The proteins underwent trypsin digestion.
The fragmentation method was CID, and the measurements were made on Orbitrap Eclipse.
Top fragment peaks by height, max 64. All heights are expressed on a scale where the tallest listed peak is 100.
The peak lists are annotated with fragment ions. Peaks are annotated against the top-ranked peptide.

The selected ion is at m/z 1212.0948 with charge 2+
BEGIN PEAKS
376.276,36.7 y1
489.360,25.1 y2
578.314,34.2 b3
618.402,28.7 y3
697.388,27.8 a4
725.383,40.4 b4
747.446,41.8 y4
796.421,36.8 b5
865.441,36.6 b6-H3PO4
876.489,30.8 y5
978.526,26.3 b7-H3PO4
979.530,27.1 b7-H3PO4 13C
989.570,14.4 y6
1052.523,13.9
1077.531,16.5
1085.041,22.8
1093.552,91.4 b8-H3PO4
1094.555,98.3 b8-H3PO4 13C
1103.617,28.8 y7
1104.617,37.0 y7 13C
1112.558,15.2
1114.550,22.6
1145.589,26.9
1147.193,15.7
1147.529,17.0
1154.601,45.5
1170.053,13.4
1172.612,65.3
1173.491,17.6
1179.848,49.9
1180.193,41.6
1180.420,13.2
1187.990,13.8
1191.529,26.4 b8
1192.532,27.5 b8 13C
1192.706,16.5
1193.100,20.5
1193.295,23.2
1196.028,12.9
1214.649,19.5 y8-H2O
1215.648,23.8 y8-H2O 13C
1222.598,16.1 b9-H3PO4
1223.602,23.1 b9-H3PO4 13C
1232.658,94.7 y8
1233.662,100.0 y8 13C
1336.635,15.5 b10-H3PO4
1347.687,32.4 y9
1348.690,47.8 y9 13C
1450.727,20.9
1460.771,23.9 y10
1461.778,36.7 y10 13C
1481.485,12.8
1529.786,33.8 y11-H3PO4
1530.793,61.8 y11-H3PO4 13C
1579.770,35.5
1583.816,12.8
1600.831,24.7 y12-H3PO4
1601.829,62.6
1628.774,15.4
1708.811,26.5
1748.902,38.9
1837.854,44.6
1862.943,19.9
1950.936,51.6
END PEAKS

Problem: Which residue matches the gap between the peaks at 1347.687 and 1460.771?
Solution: The residue matching the gap of 113.084 is leucine or isoleucine (L/I), residue mass 113.084.

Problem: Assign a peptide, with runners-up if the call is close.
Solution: (tmt)-SFNFAS(ph)LDENIEEEIK(tmt)
Match probability: 0.99